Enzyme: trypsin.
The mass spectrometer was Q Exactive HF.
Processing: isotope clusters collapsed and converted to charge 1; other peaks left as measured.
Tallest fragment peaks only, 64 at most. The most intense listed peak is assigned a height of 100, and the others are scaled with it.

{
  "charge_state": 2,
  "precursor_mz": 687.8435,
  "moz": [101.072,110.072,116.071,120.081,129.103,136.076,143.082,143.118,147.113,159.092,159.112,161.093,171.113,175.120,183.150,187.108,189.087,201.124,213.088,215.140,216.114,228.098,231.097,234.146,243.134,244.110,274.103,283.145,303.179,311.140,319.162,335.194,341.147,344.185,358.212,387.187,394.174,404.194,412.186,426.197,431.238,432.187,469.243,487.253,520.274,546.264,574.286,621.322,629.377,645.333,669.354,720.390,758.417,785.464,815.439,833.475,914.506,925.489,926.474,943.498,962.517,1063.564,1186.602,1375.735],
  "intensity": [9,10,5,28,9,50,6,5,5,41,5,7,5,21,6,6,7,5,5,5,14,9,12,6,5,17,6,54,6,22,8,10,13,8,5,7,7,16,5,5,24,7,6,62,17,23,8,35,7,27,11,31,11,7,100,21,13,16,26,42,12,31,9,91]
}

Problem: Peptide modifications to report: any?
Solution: No.

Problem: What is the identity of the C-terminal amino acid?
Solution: Arginine, R.

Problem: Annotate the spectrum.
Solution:
  175.120 y1
  303.179 y2
  431.238 y3
  546.264 y4
  645.333 y5
  758.417 y6
  815.439 y7
  943.498 y8
  1186.602 y10
  189.087 b2
  432.187 b4
  925.489 y8-H2O
  926.474 y8-NH3
  228.098 b3-H2O
  161.093 a2
  404.194 a4
  101.072 imm Q
  159.092 imm W

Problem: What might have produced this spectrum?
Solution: {"STGWQGLVDQQR": "very strong, 99%"}

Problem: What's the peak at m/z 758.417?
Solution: m/z: 758.417 | Ion: y6 | Description: the last 6 residues (LVDQQR), charge 1+